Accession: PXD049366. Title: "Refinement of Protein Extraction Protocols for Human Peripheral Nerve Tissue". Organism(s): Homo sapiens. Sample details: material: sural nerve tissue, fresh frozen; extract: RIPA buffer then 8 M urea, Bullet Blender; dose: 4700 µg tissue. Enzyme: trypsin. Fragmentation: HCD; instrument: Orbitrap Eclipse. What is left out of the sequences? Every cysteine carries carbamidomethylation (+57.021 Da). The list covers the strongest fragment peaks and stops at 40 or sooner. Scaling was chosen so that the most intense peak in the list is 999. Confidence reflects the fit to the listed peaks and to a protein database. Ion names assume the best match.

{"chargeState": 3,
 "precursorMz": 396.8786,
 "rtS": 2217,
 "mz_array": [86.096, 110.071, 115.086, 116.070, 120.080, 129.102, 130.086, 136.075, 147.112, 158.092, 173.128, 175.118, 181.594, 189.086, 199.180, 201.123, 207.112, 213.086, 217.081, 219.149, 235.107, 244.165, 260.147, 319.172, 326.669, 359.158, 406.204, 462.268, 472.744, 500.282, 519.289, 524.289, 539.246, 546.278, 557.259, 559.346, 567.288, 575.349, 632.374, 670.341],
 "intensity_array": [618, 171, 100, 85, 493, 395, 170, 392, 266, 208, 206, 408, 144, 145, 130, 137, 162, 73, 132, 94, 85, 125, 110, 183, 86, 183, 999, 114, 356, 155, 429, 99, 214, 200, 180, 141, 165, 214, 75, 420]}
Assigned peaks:
* 175.118 = y1
* 319.172 = y3
* 406.204 = y4
* 519.289 = y5
* 260.147 = y5²⁺
* 632.374 = y6
* 359.158 = b3
* 557.259 = b5
* 670.341 = b6
* 158.092 = y1-NH3
* 539.246 = b5-H2O
* 326.669 = b6-H2O²⁺
* 173.128 = int LS-CO
* 201.123 = int LS
* 213.086 = int DP
* 86.096 = imm L/I
Peptide matches:
  KDDPTLLSSGR - high, 99%
PTMs: none
Molecular formula: C49H85N15O19
Precursor error: -0.5 ppm
Species: Homo sapiens